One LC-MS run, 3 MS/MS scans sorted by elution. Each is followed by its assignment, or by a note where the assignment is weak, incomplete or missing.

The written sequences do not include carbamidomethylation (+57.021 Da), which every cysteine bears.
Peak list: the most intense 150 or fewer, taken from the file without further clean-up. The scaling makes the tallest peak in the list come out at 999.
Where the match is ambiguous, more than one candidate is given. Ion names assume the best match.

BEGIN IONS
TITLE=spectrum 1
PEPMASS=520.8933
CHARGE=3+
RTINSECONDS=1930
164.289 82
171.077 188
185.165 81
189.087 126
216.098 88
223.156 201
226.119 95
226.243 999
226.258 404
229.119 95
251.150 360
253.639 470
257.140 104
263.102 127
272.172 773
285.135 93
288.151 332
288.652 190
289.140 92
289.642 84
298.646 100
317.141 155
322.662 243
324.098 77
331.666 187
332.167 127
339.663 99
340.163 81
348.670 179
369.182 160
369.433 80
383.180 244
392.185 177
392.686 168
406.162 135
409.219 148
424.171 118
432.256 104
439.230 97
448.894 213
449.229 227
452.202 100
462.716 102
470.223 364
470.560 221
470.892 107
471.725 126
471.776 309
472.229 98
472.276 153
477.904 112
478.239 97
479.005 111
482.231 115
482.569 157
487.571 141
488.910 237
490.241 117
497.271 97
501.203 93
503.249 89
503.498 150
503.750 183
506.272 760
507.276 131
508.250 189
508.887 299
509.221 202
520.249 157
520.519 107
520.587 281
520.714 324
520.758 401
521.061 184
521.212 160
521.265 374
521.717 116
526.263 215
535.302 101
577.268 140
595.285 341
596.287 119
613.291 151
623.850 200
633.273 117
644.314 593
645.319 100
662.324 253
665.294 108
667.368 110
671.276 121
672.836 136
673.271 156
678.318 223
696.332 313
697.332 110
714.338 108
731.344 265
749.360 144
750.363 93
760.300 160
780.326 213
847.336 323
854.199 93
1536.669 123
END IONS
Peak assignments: 409.219 -> y3 +SFR; 506.272 -> y4 +P; 253.639 -> y4++; 673.271 -> y5 +S[Phospho]; 760.300 -> y6 +S; 847.336 -> y7 +S; 424.171 -> y7++; 251.150 -> b2 +HL; 439.230 -> b4 +TS; 526.263 -> b5 +S; 613.291 -> b6 +S; 714.338 -> b7 +T; 288.151 -> y5-H3PO4++; 662.324 -> y6-H3PO4; 331.666 -> y6-H3PO4++; 749.360 -> y7-H3PO4; 508.250 -> b5-H2O; 595.285 -> b6-H2O; 696.332 -> b7-H2O; 348.670 -> b7-H2O++; 392.185 -> b8-H2O++; 223.156 -> a2; 288.652 -> y5-H3PO4++ iso1; 332.167 -> y6-H3PO4++ iso1; 392.686 -> b8-H2O++ iso1; 507.276 -> y4 iso1; 596.287 -> b6-H2O iso1; 697.332 -> b7-H2O iso1; 750.363 -> y7-H3PO4 iso1
Best hit: HLTSSSTSSS[Phospho]PSFR (0.98)

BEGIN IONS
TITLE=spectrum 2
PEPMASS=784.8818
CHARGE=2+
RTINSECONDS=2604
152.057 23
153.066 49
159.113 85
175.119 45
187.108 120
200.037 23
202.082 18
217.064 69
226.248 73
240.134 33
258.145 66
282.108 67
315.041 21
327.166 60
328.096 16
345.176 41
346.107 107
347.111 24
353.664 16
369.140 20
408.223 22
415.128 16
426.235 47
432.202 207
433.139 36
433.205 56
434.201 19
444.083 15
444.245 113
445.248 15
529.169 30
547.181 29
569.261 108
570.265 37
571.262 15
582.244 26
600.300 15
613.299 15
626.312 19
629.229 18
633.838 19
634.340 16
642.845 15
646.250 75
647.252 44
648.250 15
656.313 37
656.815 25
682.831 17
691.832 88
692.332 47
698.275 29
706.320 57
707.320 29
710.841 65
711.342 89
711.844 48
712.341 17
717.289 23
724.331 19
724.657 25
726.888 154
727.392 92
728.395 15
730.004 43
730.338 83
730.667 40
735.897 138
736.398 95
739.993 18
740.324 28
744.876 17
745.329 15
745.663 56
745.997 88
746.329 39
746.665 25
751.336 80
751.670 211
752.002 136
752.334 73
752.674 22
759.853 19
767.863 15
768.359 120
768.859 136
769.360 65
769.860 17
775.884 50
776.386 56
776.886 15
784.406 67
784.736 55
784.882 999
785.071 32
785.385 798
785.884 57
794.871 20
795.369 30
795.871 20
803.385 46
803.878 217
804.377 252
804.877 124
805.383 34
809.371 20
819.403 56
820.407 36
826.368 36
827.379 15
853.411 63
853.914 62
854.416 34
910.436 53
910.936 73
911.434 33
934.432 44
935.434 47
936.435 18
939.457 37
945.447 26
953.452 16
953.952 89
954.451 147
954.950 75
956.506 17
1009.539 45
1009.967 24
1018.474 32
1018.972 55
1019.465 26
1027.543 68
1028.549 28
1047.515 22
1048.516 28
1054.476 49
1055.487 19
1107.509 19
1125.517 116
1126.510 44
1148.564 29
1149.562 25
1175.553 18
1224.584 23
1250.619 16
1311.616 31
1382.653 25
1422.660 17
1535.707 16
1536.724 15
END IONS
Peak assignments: 698.275 -> y6; 826.368 -> y7 +K; 939.457 -> y8 +L; 1054.476 -> y9 +D; 1224.584 -> y11 +VA; 1311.616 -> y12 +S; 656.313 -> y12++; 1382.653 -> y13 +A; 691.832 -> y13++; 187.108 -> b2 +SV; 258.145 -> b3 +A; 345.176 -> b4 +S; 444.245 -> b5 +V; 1125.517 -> b11; 1422.660 -> b14 +PAE; 600.300 -> y6-H3PO4; 956.506 -> y9-H3PO4; 642.845 -> y13-H3PO4++; 682.831 -> y13-H2O++; 240.134 -> b3-H2O; 327.166 -> b4-H2O; 426.235 -> b5-H2O; 1027.543 -> b11-H3PO4; 1107.509 -> b11-H2O; 159.113 -> a2; 735.897 -> prec-H3PO4++; 784.882 -> prec++; 445.248 -> b5 iso1; 656.815 -> y12++ iso1; 692.332 -> y13++ iso1; 736.398 -> prec-H3PO4++ iso1; 785.385 -> prec++ iso1; 785.884 -> prec++ iso2; 1028.549 -> b11-H3PO4 iso1; 1055.487 -> y9 iso1
Best hit: SVASVADLKSS[Phospho]PAEK (0.75); alternatively SVASVADLKS[Phospho]SPAEK (0.25)
These differ only in where the modification sits.

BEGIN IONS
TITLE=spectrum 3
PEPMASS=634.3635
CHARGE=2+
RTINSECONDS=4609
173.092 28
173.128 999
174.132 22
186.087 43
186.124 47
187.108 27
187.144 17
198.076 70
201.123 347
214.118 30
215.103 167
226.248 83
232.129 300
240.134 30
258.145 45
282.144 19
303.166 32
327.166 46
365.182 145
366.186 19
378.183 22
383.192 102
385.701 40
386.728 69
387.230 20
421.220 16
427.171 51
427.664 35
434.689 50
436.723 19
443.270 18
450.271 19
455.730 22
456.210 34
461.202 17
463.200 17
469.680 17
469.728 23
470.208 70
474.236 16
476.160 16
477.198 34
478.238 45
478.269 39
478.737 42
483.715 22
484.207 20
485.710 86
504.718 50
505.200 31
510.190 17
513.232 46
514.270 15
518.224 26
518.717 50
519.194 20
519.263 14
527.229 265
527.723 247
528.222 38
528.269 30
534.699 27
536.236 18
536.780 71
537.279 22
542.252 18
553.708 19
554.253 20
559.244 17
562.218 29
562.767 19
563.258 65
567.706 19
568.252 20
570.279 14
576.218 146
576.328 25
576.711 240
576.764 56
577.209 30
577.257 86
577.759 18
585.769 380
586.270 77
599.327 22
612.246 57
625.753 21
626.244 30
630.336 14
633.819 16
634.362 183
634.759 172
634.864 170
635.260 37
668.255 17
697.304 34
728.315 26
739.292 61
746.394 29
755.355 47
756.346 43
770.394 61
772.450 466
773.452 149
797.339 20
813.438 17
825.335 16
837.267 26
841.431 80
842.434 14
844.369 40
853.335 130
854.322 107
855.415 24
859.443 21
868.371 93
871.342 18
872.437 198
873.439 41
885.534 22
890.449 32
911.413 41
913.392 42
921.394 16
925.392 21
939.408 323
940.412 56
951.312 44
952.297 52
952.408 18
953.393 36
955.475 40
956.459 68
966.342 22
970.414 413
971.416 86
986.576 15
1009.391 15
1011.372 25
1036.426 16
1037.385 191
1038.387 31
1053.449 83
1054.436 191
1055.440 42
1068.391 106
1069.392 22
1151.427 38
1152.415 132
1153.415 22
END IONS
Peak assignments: 576.328 -> y5; 772.450 -> y7 +PV; 386.728 -> y7++; 885.534 -> y8 +I; 443.270 -> y8++; 986.576 -> y9 +T; 282.144 -> b3 +[Gln->pyro-Glu]-QAV; 383.192 -> b4 +T; 365.182 -> b4-H2O; 478.269 -> b5-H2O; 634.362 -> prec++; 366.186 -> b4-H2O iso1; 387.230 -> y7++ iso1; 634.864 -> prec++ iso1; 773.452 -> y7 iso1
Best hit: [Gln->pyro-Glu]-QAVTIPVMAKAR (0.90)

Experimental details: The origin of the sample is Arabidopsis thaliana. The study tracks how the Arabidopsis phosphoproteome responds to abscisic acid over time in shoots and roots. Two-week-old wild-type Col-0 seedlings were treated with 50 µM ABA for 0, 15, 30 and 90 min, with three independent biological replicates per condition. Phosphopeptides enriched by HAMMOC (hydroxy acid-modified metal oxide chromatography); label-free quantification by data-dependent acquisition on a Q Exactive. The sample: strain: Col-0; genotype: wild type; material: root; treatment: abscisic acid (ABA); dose: 50 µM; time: 0 min; extract: phosphopeptide enrichment (HAMMOC). The digesting enzyme was trypsin. MS2 spectra: HCD, acquired on Q Exactive.